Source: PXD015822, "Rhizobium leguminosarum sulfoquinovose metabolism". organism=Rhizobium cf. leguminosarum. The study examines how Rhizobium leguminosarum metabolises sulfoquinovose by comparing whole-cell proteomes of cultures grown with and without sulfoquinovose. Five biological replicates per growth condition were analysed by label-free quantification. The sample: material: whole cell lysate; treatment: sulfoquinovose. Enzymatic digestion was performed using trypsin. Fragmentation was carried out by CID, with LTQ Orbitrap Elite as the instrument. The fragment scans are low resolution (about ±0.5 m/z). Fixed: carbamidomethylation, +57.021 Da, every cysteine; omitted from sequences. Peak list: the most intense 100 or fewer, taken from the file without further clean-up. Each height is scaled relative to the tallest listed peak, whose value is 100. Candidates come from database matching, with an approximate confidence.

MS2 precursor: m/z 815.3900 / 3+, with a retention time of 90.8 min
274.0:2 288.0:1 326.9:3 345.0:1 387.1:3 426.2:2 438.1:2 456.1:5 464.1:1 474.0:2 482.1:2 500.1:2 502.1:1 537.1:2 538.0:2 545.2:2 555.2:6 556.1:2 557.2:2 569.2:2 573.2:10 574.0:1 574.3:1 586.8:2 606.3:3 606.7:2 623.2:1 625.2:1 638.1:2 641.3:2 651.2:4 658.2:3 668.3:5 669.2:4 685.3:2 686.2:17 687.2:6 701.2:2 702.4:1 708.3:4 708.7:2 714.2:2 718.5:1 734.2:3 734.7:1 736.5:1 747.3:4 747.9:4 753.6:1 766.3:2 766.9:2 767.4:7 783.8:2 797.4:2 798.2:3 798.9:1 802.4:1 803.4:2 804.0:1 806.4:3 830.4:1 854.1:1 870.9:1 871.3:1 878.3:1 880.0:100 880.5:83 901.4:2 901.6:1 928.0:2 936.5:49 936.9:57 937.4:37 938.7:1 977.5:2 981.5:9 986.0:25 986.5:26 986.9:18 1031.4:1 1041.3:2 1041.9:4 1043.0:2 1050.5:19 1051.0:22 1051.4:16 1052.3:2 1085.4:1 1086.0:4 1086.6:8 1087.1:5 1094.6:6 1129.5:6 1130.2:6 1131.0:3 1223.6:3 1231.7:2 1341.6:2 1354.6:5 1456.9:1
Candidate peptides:
1. GESAEVLPMDGFHMDNAILIER | almost certain
Mods: none | Chemical formula: C105H166N28O35S2 | Monoisotopic mass: 2443.1512 Da | Matched intensity: 39% | Backbone bonds with an ion: 8 of 21 | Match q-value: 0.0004
Fragment assignments:
b5-H2O: 456.1
b6-H2O: 555.2
b6-H2O 13C: 556.1
b6: 573.2
b6 13C: 574.0
y10++: 606.3
b7-H2O: 668.3
b7: 686.2
b7 13C: 687.2
y12++: 708.3
y15++: 880.0
y16++: 936.9
y17++: 986.0
y18++: 1051.0
y19++: 1086.0
y20++: 1129.5